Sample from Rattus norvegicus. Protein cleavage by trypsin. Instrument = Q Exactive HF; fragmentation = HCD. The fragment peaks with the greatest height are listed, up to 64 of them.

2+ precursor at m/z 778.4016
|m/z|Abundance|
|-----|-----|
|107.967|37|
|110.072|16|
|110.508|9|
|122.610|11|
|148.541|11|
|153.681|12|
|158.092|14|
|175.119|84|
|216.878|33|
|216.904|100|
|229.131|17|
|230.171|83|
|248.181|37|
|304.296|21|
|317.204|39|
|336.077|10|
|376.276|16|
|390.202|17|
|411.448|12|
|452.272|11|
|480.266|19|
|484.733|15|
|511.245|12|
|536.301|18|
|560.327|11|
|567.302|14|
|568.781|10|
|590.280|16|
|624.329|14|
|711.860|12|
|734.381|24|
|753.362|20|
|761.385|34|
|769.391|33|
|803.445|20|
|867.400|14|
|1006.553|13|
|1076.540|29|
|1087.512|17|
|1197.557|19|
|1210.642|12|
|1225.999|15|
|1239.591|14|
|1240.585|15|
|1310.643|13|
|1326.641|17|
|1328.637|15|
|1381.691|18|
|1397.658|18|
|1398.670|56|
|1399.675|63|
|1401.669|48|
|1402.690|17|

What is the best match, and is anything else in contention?
1) [+229.1629]-SYSGENTASAIAR - 0.99

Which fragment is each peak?
175.12 = y1; 230.17 = tag ion; 317.20 = b1; 769.39 = parent-H2O++; 1076.54 = y11; 753.36 = b5; 803.45 = y8; 1197.56 = b10; 480.27 = b2; 1381.69 = b12; 229.13 = y2-NH3; 1240.59 = y12 isotope; 624.33 = b4; 867.40 = b6; 1239.59 = y12; 158.09 = y1-NH3; 567.30 = b3; 1310.64 = b11; 452.27 = a2

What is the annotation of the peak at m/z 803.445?
You are looking at y8 at m/z 803.445, which corresponds to the last 8 residues (NTASAIAR), charge 1+.